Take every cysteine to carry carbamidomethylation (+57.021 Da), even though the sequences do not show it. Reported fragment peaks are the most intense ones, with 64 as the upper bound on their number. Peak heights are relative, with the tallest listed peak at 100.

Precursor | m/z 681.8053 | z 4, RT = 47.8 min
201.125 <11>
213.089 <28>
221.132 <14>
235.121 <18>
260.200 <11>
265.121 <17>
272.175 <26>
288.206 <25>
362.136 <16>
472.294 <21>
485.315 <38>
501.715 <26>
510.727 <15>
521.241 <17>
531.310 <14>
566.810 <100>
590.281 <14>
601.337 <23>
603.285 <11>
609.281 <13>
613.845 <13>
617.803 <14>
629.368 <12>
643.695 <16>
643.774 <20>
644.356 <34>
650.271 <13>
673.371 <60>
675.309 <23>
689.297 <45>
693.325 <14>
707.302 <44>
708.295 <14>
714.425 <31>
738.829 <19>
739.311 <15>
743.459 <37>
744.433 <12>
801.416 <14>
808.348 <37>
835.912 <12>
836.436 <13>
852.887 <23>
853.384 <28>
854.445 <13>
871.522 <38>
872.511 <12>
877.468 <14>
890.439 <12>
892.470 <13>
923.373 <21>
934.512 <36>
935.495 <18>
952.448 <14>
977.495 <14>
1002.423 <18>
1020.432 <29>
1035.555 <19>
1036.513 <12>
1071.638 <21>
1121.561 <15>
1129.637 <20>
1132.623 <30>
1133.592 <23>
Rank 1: MDLSHPVHADNCVLDPDTGECWR [highly likely, 90%]
Mods: only the fixed ones | Chemical formula: C113H170N34O39S3 | Theoretical neutral mass: 2723.1527 Da | Share of listed intensity explained: 25% | Backbone bonds with an ion: 9 of 22 | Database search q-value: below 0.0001 | Protein's organism: Homo sapiens | Precursor neutral mass: 2723.192 Da
Labelled peaks: 501.715 y8-18(2+), 510.727 y8(2+), 521.241 y3, 609.281 b11(2+), 650.271 y4, 689.297 b12(2+), 707.302 y5, 738.829 b13(2+), 808.348 y6, 852.887 b15(2+), 853.384 b15(2+)+i, 923.373 y7, 1002.423 y8-18, 1020.432 y8

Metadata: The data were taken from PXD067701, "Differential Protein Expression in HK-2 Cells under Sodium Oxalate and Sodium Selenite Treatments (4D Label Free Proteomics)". Sample origin: Homo sapiens. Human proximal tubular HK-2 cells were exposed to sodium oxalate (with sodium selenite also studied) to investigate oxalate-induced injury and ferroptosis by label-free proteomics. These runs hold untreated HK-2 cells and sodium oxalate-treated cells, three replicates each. The sample: strain: HK-2; material: cells. Proteins were proteolysed with trypsin. The spectra come from Q Exactive, and fragmentation was by HCD.